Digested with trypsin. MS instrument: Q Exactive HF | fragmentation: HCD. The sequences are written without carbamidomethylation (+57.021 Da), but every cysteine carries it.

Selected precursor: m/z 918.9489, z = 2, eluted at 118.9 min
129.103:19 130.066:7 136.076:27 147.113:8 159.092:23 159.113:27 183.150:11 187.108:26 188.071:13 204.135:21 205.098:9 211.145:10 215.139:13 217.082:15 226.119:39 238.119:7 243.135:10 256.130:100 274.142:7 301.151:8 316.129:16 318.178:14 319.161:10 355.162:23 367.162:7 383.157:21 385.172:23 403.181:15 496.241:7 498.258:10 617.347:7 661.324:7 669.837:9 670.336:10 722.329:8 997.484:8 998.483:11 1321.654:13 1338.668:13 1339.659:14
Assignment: no peptide assigned